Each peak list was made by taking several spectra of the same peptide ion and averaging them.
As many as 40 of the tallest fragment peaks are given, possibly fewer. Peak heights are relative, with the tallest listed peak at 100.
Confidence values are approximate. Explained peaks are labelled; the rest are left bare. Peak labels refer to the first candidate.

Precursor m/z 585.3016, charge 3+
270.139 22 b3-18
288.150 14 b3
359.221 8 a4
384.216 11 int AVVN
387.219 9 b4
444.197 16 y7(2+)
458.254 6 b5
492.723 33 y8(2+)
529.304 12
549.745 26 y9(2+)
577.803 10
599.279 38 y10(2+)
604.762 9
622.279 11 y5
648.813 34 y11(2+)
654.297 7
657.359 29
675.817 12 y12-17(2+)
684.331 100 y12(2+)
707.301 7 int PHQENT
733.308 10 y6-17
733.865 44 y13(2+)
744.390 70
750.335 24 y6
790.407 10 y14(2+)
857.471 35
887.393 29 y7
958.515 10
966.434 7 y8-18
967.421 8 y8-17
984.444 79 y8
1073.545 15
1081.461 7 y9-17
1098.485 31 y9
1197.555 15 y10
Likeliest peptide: SSLVAVVNPHQENTMK - very high
Elemental formula: C74H124N22O25S
Monoisotopic mass: 1752.8829 Da
Cleavages seen: 10 of 15
Stretches of unproven order: E12-K16

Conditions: Taxon: Zea mays. Fragmentation | CID.